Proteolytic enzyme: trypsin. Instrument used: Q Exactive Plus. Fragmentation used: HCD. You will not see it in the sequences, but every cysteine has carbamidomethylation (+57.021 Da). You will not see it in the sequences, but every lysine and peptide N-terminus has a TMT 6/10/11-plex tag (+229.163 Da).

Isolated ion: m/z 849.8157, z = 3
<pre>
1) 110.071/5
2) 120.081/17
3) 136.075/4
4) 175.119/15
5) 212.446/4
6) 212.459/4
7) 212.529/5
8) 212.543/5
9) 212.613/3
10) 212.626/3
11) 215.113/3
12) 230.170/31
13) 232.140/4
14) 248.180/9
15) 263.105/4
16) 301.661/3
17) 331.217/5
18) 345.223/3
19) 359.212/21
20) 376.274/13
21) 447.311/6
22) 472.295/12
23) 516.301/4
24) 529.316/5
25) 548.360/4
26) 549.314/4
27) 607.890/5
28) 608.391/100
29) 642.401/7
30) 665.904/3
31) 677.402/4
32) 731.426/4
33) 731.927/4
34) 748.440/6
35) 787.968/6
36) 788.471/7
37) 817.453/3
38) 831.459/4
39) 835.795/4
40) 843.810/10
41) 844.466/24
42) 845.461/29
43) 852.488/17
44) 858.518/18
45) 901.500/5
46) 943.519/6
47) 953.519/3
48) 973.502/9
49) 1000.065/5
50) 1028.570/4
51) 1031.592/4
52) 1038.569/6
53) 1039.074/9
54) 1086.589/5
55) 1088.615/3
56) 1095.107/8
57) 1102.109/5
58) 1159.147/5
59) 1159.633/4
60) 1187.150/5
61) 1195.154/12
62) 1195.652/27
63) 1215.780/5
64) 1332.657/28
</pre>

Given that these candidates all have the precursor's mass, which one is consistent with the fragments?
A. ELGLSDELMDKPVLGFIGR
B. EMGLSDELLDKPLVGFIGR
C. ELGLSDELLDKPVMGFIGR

Best fit: A
Matches among the b and y ions: 28 for A, 16 for B and 21 for C.

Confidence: confident, 99%
Peak assignments: 175.12 y1 +R; 232.14 y2 +G; 345.22 y3 +I; 549.31 y5 +GF; 858.52 y8 +PVL; 1215.78 y9 +K; 608.39 y9++; 665.90 y10++ +D; 731.43 y11++ +M; 787.97 y12++ +L; 852.49 y13++ +E; 953.52 y15++ +SD; 1038.57 y17++ +GL; 1095.11 y18++ +L; 359.21 b1 +E; 472.30 b2 +L; 529.32 b3 +G; 642.40 b4 +L; 844.47 b6 +SD; 973.50 b7 +E; 1086.59 b8 +L; 1332.66 b10 +MD; 845.46 b11++ +K; 943.52 b13++ +PV; 1000.07 b14++ +L; 1028.57 b15++ +G; 1102.11 b16++ +F; 1187.15 b18++ +IG; 215.11 y2-NH3; 331.22 a1; 843.81 precursor-H2O+++; 120.08 imm(F); 230.17 tag ion; 731.93 y11++ M+1; 788.47 y12++ M+1; 1039.07 y17++ M+1